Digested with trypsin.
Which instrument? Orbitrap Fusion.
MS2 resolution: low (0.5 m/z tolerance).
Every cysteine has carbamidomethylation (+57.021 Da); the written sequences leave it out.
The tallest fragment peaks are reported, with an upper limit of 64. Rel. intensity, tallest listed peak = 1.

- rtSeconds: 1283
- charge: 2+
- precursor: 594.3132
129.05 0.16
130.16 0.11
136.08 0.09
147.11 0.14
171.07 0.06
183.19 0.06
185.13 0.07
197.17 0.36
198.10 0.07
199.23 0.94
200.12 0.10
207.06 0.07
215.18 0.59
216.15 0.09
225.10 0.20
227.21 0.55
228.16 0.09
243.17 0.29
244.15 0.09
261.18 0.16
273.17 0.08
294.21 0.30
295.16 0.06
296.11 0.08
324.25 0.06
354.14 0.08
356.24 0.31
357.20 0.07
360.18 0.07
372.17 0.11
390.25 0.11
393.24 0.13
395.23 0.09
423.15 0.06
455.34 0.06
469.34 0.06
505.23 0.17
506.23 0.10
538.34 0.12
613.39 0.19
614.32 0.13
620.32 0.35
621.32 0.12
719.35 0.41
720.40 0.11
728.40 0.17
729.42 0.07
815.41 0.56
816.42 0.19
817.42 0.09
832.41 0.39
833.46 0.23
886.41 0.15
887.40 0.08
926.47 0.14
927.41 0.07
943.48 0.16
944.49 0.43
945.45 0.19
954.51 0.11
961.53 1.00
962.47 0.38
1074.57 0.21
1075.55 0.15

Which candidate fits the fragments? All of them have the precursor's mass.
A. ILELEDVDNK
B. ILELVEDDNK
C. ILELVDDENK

Answer: C
The counts of b and y ions that match are 12 for A, 12 for B and 14 for C.

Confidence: 99%
Peak assignments: 147.11 (y1), 261.18 (y2), 390.25 (y3), 505.23 (y4), 620.32 (y5), 719.35 (y6), 360.18 (y6++), 832.41 (y7), 961.53 (y8), 1074.57 (y9), 227.21 (b2), 356.24 (b3), 469.34 (b4), 129.05 (y1-H2O), 243.17 (y2-H2O), 372.17 (y3-H2O), 815.41 (y7-NH3), 943.48 (y8-H2O), 944.49 (y8-NH3), 199.23 (a2), 357.20 (b3 iso1), 621.32 (y5 iso1), 720.40 (y6 iso1), 816.42 (y7-NH3 iso1), 833.46 (y7 iso1), 945.45 (y8-NH3 iso1), 962.47 (y8 iso1), 1075.55 (y9 iso1)